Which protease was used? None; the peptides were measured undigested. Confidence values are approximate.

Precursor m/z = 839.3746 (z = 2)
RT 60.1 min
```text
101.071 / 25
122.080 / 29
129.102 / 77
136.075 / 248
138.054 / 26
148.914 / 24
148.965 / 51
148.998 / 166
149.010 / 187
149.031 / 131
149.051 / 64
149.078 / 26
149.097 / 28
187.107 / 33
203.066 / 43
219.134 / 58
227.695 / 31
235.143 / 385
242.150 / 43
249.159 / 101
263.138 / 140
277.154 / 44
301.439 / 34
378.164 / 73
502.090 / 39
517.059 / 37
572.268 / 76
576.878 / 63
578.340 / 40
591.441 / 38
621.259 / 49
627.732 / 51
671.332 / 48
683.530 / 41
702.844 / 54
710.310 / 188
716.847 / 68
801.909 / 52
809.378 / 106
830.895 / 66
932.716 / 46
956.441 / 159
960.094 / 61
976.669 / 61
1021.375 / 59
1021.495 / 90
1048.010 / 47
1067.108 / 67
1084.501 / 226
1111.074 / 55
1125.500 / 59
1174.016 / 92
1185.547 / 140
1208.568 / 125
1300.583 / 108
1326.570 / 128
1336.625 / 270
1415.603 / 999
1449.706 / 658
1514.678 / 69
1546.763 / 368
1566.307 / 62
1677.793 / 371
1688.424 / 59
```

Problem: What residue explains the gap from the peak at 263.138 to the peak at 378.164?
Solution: The match is aspartate (D): gap 115.026, residue mass 115.027.

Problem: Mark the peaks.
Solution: 101.07 -> immonium Q, 136.08 -> immonium Y, 235.14 -> a2, 263.14 -> b2, 378.16 -> b3, 710.31 -> y6, 809.38 -> y7, 956.44 -> y8, 1084.50 -> y9, 1185.55 -> y10, 1300.58 -> y11, 1415.60 -> y12, 1514.68 -> y13

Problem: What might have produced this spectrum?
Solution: YVDDTQFVRFDSDA (prob. 0.99)

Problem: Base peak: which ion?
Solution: m/z 1415.603 is labelled y12, which refers to the last 12 residues (DDTQFVRFDSDA), charge 1+.

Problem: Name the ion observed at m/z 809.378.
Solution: m/z 809.378 is labelled y7, which refers to the last 7 residues (VRFDSDA), charge 1+.

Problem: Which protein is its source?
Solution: BOLA class I histocompatibility antigen, alpha chain BL3-7 (P13753), residues 54 to 67 (shared; other genes: 100).